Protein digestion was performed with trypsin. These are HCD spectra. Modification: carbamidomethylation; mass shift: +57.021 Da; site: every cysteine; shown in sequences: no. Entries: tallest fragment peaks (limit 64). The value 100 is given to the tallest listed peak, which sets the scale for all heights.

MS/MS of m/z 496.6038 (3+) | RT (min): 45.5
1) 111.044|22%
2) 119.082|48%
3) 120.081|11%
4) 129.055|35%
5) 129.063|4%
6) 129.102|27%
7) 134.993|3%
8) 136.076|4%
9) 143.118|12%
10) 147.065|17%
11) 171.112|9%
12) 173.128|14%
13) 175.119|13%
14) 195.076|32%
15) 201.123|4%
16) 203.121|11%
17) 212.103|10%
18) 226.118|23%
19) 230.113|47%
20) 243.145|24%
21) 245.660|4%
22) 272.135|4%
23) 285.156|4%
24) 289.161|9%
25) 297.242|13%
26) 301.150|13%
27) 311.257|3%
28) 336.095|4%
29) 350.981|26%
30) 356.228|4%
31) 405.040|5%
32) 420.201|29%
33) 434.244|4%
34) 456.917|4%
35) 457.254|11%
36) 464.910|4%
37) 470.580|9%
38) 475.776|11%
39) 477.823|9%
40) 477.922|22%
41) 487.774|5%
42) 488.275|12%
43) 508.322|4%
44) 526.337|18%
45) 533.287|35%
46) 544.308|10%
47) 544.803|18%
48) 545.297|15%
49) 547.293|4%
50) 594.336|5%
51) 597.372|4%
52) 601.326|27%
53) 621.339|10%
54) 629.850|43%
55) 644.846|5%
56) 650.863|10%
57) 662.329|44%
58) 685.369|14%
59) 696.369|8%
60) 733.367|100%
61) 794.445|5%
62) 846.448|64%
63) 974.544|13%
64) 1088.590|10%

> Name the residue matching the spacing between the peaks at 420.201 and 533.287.
The spacing of 113.086 matches leucine or isoleucine (L/I), whose residue mass is 113.084.

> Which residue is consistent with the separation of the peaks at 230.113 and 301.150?
Between the peaks lies a gap of 71.037, matching alanine (A), for which the residue mass is 71.037.

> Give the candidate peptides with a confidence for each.
TQAVNKLAEIMNR, probability 99%

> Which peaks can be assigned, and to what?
{"y1": 175.119, "y2": 289.161, "y3": 420.201, "y4": 533.287, "y5": 662.329, "y6": 733.367, "y7": 846.448, "y8": 974.544, "y8^2": 487.774, "y9": 1088.590, "y9^2": 544.803, "y10^2": 594.336, "y11^2": 629.850, "b2": 230.113, "b3": 301.150, "y2-NH3": 272.135, "y11-NH3^2": 621.339, "y12-NH3^2": 685.369, "b2-H2O": 212.103, "internal-AV-CO": 143.118, "internal-AV": 171.112, "internal-NK": 243.145, "internal-AVN": 285.156, "internal-NKL": 356.228}

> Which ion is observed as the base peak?
The ion at m/z 733.367 is y6, corresponding to the last 6 residues (AEIMNR), charge 1+.

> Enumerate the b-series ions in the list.
b2 and b3.